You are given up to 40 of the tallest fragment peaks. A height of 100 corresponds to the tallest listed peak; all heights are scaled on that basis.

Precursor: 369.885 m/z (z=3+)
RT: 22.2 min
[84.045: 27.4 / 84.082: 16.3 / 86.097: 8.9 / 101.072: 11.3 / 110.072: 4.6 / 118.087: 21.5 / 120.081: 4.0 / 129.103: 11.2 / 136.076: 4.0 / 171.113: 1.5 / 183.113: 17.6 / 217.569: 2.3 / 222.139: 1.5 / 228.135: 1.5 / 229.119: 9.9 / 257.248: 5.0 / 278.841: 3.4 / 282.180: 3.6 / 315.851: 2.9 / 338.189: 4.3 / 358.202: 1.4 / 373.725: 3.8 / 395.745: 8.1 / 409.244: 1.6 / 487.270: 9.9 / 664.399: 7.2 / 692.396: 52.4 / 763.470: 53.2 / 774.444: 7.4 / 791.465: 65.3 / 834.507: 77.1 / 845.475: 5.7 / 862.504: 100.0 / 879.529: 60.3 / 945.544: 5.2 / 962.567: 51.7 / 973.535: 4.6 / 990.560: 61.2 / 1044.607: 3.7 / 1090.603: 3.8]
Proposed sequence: RLHREVAQV
Estimated confidence: almost certain
Formula: C47H82N18O13
Bonds covered: 5 of 8
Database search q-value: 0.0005
Protein's organism: Homo sapiens
Measured neutral mass: 1106.633 Da
Order taken from the database: R1-R4
Explained peaks:
  84.05 Imm-E-H2O
  86.10 Imm-L/I
  101.07 Imm-Q
  110.07 Imm-H
  118.09 y_1
  171.11 internal VA
  228.14 y_2-H2O
  229.12 y_2-NH3
  282.18 b_4²⁺
  338.19 b_5-NH3²⁺
  487.27 b_8-NH3²⁺
  664.40 a_5
  692.40 b_5
  763.47 a_6
  774.44 b_6-NH3
  791.47 b_6
  834.51 a_7
  845.48 b_7-NH3
  862.50 b_7
  962.57 a_8
  973.54 b_8-NH3
  990.56 b_8

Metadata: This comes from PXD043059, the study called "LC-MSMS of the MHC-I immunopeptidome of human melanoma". Sample organism: Homo sapiens. Recorded for this sample: extract: MHC class I immunoprecipitated peptides. The analysis was done without digesting the sample with a protease. Acquisition was done on orbitrap.